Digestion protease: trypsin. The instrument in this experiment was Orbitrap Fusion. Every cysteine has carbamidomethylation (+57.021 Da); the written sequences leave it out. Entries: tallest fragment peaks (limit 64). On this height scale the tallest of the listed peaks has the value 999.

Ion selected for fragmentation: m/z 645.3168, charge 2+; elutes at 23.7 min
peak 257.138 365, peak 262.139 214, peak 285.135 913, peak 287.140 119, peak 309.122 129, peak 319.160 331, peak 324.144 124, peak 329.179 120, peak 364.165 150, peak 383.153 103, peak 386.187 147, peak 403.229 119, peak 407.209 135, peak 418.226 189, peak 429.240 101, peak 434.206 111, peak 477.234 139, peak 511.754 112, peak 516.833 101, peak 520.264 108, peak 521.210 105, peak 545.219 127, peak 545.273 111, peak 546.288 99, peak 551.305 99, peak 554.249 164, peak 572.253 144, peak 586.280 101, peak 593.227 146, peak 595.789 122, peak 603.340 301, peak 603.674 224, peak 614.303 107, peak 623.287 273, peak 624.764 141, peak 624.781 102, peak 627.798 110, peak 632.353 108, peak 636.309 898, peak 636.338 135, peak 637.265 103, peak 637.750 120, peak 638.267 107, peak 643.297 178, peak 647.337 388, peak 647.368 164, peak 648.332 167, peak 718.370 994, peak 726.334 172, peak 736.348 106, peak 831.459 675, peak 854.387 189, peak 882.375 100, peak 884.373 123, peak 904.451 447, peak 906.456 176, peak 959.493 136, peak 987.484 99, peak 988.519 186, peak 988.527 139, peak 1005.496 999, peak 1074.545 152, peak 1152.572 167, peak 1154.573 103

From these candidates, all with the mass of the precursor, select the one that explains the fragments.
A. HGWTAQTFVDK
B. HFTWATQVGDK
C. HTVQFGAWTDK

Option B. Matched fragment ions of the b and y series: 3 for A, 13 for B and 3 for C.

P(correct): 99%
Identified fragments:
257.138	a2
262.139	y2
285.135	b2
319.160	y3
329.179	TQV internal
386.187	b3
418.226	y4
477.234	b8-H2O^2
546.288	y5
554.249	b4-H2O
572.253	b4
636.309	prec-H2O^2
643.297	b5
647.337	y6
718.370	y7
726.334	b6-H2O
854.387	b7-H2O
904.451	y8
987.484	y9-H2O
1005.496	y9
1152.572	y10